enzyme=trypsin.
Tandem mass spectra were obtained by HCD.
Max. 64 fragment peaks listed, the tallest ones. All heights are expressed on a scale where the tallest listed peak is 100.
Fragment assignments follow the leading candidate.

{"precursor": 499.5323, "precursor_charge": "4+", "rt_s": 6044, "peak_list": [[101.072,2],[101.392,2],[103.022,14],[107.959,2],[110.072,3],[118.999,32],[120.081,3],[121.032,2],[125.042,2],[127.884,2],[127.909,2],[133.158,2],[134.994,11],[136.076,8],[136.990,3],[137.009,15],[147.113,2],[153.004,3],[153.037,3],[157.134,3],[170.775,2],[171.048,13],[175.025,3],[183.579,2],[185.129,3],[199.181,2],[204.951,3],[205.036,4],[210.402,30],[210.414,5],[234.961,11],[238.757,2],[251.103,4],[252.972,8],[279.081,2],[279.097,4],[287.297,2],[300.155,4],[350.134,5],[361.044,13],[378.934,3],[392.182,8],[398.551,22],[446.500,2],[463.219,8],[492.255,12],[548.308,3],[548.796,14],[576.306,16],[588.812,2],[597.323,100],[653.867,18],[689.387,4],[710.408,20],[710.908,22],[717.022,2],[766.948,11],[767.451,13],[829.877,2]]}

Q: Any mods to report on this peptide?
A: Nope.

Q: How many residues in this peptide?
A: Length: 17 residues.

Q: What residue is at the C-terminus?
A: R, arginine.

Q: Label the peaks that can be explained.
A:
y8^2	492.255
y9^2	548.796
y10^2	597.323
y10^3	398.551
y11^2	653.867
y12^2	710.408
y13^2	766.948
b2	185.129
b3	300.155
b4	463.219
b5	576.306
b6	689.387
y10-17^2	588.812
a2	157.134
a5	548.308
int(DY-28)	251.103
int(DY)	279.097
int(ADY)	350.134
int(DYL)	392.182
immonium H	110.072
immonium Y	136.076
y12^2 isotope	710.908
y13^2 isotope	767.451

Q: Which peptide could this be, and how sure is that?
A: IADYLLLPLAEREHVSR 0.99

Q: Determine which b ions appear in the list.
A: b2, b3, b4, b5 and b6.

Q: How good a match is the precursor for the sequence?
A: Theoretical m/z = 499.5310, thus error = +2.6 ppm.

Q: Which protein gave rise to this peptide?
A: Tribbles homolog 1 (TRIB1, Q96RU8), residues 91 to 107.

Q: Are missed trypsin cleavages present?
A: 1, C-terminal to R12.